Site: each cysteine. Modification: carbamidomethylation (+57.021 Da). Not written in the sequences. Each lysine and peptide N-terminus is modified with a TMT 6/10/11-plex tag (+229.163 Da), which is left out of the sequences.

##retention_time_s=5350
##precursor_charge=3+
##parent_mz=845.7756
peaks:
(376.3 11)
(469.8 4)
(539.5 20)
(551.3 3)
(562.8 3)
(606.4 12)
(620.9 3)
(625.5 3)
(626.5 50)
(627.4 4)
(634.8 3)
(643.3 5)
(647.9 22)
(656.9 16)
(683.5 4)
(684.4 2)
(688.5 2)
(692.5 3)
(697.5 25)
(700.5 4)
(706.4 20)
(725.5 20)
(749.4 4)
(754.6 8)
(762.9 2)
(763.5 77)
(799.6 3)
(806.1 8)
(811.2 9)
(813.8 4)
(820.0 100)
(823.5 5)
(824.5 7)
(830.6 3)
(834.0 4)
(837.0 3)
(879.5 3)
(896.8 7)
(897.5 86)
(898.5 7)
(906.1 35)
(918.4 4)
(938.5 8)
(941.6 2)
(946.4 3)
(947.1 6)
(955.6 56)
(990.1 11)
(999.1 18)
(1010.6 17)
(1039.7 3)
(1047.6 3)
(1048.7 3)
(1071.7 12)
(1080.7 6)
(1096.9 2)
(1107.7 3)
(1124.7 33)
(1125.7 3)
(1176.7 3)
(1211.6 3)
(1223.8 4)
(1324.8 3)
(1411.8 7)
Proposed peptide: LHAGSGADTGDTVNIGDVSYK (99%)
Modifications: only the fixed ones; Formula: C103[13C]8H177N27[15N]2O38; Monoisotopic mass: 2534.3018 Da; Error: +1.2 ppm; Intensity explained: 87%; Backbone bonds with an ion: 12 of 20; From protein: von Willebrand factor A domain-containing protein 8 (VWA8, A3KMH1); Location: 46-66; Taxon: Homo sapiens; Precursor neutral mass: 2534.305 Da; Cleavage: one end was not made by the enzyme; Residues whose order the peaks leave open: L1-A3, G4-D8, G10-D11, G16-D17
Matched peaks:
| m/z | ion |
|---|---|
| 376.3 | y(1) |
| 539.5 | y(2) |
| 551.3 | b(3) |
| 606.4 | b(11)^2 |
| 626.5 | y(3) |
| 627.4 | y(3) 13C |
| 647.9 | b(12)-18^2 |
| 656.9 | b(12)^2 |
| 697.5 | b(13)-18^2 |
| 706.4 | b(13)^2 |
| 725.5 | y(4) |
| 754.6 | b(14)-18^2 |
| 763.5 | b(14)^2 |
| 799.6 | y(13)^2 |
| 811.2 | b(15)-18^2 |
| 820.0 | b(15)^2 |
| 879.5 | y(6)-18 |
| 897.5 | y(6) |
| 898.5 | y(6) 13C |
| 906.1 | b(17)^2 |
| 938.5 | b(8) |
| 955.6 | b(18)^2 |
| 990.1 | b(19)-18^2 |
| 999.1 | b(19)^2 |
| 1010.6 | y(7) |
| 1039.7 | b(9) |
| 1071.7 | b(20)-18^2 |
| 1080.7 | b(20)^2 |
| 1107.7 | y(8)-17 |
| 1124.7 | y(8) |
| 1125.7 | y(8) 13C |
| 1211.6 | b(11) |
| 1223.8 | y(9) |
| 1324.8 | y(10) |
| 1411.8 | b(13) |

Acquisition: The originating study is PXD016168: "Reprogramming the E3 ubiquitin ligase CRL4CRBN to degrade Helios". Source species: Homo sapiens. Experimental condition: run type: fraction series; strain: Jurkat; material: cells; health: T-cell acute lymphoblastic leukemia cell line; time: 4 hours; tmt channels: vehicle (DMSO) x3, ALV1 1 µM, ALV2 1 µM; fraction: 14. Cleavage enzyme: trypsin. Fragmentation: CID; instrument: Orbitrap Fusion Lumos. The fragment scans are low resolution (about ±0.5 m/z).